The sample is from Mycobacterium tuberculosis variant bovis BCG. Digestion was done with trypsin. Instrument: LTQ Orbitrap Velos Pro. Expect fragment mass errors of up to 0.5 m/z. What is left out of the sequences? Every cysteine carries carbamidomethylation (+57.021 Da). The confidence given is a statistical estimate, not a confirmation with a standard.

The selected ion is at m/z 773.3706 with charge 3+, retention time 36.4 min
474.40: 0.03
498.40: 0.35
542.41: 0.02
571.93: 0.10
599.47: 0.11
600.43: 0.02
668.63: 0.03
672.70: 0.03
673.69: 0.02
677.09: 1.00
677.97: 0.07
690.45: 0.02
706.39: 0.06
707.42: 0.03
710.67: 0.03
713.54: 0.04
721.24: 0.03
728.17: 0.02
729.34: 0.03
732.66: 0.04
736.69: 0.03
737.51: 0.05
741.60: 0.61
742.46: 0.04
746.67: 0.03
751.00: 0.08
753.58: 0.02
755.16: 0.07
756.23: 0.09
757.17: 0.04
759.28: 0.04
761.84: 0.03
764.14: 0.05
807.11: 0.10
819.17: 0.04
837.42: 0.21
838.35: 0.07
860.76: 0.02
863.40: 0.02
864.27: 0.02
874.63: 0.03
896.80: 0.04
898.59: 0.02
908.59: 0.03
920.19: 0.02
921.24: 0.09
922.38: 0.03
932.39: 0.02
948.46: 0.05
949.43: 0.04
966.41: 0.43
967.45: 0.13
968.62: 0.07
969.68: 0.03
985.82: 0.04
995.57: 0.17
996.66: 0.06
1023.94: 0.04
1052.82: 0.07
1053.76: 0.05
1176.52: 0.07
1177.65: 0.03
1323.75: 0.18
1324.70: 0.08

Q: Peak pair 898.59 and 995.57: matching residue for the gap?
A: The difference is 96.98, which corresponds to proline (P), residue mass 97.05.

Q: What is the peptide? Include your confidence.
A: GQYEDLMEPLFPQGNPAQQR
Probability correct: 0.99

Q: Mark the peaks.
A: y9++ at 498.40, y10++ at 571.93, y5 at 599.47, y5 isotope at 600.43, y12++ at 677.09, b6 at 706.39, b6 isotope at 707.42, y6 at 713.54, y13++ at 741.60, y14++ at 807.11, b7 at 837.42, b7 isotope at 838.35, y8 at 898.59, y16++ at 921.24, b8-H2O at 948.46, b8 at 966.41, b8 isotope at 967.45, y9 at 995.57, y9 isotope at 996.66, b10 at 1176.52, b10 isotope at 1177.65, b11 at 1323.75, b11 isotope at 1324.70

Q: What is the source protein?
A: Putative secreted protein (DSJ38_18125, A0A045K965), residues 58 to 77 (shared; other genes: 2).

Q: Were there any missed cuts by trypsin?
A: Zero.